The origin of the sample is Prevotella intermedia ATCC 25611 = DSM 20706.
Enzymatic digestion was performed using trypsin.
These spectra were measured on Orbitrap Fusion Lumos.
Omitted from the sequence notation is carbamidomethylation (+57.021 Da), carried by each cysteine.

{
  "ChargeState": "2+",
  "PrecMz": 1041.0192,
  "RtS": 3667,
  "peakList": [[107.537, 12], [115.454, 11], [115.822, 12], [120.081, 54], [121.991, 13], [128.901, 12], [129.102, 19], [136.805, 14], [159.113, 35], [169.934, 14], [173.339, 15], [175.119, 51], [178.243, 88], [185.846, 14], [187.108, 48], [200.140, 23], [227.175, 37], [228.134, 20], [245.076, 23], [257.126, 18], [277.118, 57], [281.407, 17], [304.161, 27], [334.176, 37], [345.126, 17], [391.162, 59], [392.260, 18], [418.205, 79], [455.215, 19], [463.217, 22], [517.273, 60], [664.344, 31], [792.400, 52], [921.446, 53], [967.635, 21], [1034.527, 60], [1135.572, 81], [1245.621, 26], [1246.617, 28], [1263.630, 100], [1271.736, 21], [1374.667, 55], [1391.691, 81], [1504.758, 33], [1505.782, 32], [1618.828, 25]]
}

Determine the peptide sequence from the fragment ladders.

A neutral mass of 2080.024 Da follows from the precursor at m/z 1041.0192 with charge 2+.

Starting from water plus a proton (19.018), the y series reads from the C-terminus:
y1 175.119: +156.101 = R
y2 304.161: +129.042 = E
y3 418.205: +114.044 = N
y4 517.273: +99.068 = V
y5 664.344: +147.071 = F
y6 792.400: +128.056 = Q
y7 921.446: +129.046 = E
y8 1034.527: +113.081 = L/I
y9 1135.572: +101.045 = T
y10 1263.630: +128.058 = Q
y11 1391.691: +128.061 = Q
y13 1618.828: +227.137 = a gap that may be A + R, or L/I + N, or Q + V (this step gives no order)
Between the last y ion and the whole peptide (MH+): 462.20 = a stretch that the mass alone does not identify

Reading from the N-terminal end, the b series starts at a proton (1.007):
b2 187.108: +186.101 = a gap that may be S + V (this step gives no order)
b3 334.176: +147.068 = F
b4 463.217: +129.041 = E

Sequence with mass gaps: (186.101 Da)FE(227.137 Da)QQTLEQFVNER. Leu and Ile weigh the same, so both are written L.

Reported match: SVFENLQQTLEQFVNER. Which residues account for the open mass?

186.101 = SV (calculated 186.100)
227.137 = NL (calculated 227.127)
Total: 2080.023 Da calculated, 2080.024 Da from the precursor.

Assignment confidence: 99%
Fragment assignments: 175.119 (y1) | 304.161 (y2) | 418.205 (y3) | 517.273 (y4) | 664.344 (y5) | 792.400 (y6) | 921.446 (y7) | 1034.527 (y8) | 1135.572 (y9) | 1263.630 (y10) | 1391.691 (y11) | 1618.828 (y13) | 187.108 (b2) | 334.176 (b3) | 463.217 (b4) | 1245.621 (y10-18) | 1246.617 (y10-17) | 1374.667 (y11-17) | 159.113 (a2) | 200.140 (int. NL-28) | 228.134 (int. NL) | 257.126 (int. QQ) | 277.118 (int. FE) | 391.162 (int. FEN) | 120.081 (Imm-F)